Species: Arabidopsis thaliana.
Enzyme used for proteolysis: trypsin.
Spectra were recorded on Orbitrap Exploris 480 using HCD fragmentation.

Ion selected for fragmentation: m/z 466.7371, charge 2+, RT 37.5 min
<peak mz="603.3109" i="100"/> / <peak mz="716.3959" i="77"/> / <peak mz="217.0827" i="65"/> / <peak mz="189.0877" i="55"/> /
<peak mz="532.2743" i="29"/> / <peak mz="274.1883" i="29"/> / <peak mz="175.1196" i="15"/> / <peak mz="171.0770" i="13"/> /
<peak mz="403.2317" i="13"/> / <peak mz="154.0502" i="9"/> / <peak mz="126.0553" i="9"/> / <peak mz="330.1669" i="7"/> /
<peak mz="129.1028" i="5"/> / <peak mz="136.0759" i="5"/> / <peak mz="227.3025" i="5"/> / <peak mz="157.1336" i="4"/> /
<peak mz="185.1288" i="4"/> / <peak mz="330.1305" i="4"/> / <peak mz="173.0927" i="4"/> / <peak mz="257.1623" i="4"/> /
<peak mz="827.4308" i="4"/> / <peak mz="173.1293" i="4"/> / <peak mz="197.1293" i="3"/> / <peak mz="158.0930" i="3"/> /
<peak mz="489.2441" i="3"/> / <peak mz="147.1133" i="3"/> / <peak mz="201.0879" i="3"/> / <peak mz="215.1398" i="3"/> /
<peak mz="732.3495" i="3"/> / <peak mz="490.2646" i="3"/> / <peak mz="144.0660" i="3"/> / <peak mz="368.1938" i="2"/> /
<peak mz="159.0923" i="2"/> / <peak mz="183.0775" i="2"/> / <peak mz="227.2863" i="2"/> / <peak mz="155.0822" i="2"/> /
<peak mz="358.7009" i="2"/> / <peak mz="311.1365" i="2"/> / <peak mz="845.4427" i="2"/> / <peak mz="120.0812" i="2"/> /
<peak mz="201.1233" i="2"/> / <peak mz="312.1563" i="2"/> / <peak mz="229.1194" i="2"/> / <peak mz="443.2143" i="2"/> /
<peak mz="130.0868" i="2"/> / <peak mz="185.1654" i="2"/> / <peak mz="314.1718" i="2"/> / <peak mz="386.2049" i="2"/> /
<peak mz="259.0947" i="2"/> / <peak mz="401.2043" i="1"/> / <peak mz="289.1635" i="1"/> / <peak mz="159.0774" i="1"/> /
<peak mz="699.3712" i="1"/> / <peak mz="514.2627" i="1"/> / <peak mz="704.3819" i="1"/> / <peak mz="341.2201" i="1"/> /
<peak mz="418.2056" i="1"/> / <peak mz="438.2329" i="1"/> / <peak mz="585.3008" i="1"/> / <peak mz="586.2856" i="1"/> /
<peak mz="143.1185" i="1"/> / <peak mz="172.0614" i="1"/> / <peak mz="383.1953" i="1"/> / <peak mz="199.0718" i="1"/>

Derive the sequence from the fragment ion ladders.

The precursor ion (m/z 466.7371, charge 2+) has a neutral mass of 931.460 Da.

y series | from C-terminus | start H2O + H+ (19.018):
y1 175.1196: +156.1018 = R
y2 274.1883: +99.0687 = V
y3 403.2317: +129.0434 = E
y4 532.2743: +129.0426 = E
y5 603.3109: +71.0366 = A
y6 716.3959: +113.0850 = L/I
y7 845.4427: +129.0468 = E
Subtract the last y ion from the whole peptide (MH+): 87.02 = S

b-ion series, N-terminus onward, starting at 1.007 (a proton):
b2 217.0827: +216.0754 = possibly D + T, or E + S (order not shown)
b3 330.1669: +113.0842 = L/I
b4 401.2043: +71.0374 = A

This spectrum was matched to SEIAEEVR, which has a computed mass of 931.461 Da. The mass differences alone cannot distinguish L from I.

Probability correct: 0.99
Annotation:
* 157.13 = internal IA-28
* 158.09 = y1-17
* 173.09 = internal AE-28
* 175.12 = y1
* 183.08 = internal AE-18
* 185.13 = internal IA
* 189.09 = a2
* 199.07 = b2-18
* 201.09 = internal AE
* 201.12 = internal EV-28
* 217.08 = b2
* 229.12 = internal EV
* 257.16 = y2-17
* 259.09 = internal EE
* 274.19 = y2
* 312.16 = b3-18
* 314.17 = internal EIA
* 330.13 = internal AEE
* 330.17 = b3
* 358.70 = y6^2+
* 383.20 = b4-18
* 386.20 = y3-17
* 401.20 = b4
* 403.23 = y3
* 443.21 = internal EIAE
* 514.26 = y4-18
* 532.27 = y4
* 585.30 = y5-18
* 586.29 = y5-17
* 603.31 = y5
* 699.37 = y6-17
* 716.40 = y6
* 827.43 = y7-18
* 845.44 = y7